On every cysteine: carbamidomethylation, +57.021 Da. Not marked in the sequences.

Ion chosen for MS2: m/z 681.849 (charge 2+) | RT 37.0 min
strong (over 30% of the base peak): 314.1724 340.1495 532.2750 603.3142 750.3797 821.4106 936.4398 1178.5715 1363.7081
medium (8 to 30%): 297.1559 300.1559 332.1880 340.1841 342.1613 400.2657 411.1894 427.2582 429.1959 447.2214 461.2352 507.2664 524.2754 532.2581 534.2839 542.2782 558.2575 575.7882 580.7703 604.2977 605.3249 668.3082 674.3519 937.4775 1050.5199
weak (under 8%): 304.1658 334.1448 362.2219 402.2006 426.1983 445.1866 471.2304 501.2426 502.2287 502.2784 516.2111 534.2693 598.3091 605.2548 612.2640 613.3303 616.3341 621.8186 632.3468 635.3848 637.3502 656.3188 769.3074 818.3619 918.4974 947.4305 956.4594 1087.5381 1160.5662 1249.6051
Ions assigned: 332.1880: y4, 461.2352: y5 +E, 532.2750: y6 +A, 603.3142: y7 +A, 750.3797: y8 +F, 821.4106: y9 +A, 936.4398: y10 +D, 1178.5715: y12 +EL, 1249.6051: y13 +A, 314.1724: b3 +LAE, 427.2582: b4 +L, 542.2782: b5 +D, 613.3303: b6 +A, 402.2006: y9-H2O++, 1160.5662: y12-H2O, 524.2754: b5-H2O, 300.1559: internal LDA, 429.1959: internal AELD, 447.2214: internal LDAF
Rank 1: LAELDAFAAEAGGK
P(correct): 99%
Chemical formula: C60H95N15O21
Monoisotopic mass: 1361.6827 Da
Intensity explained: 56%
Bond coverage: 10 of 13
From protein: ATP-dependent helicase (BruAb1_1754, Q57BB2)
Protein's organism: Brucella abortus
Measured neutral mass: 1361.683 Da
Order taken from the database: A11-K14

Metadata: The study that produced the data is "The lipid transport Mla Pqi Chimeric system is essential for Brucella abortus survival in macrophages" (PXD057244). The sample was obtained from Brucella abortus. Sample conditions: material: cell lysate; extract: Strep-tag affinity pull-down of MpcA (MagStrep XT beads). Protein digestion was performed with trypsin. Acquired on timsTOF Pro.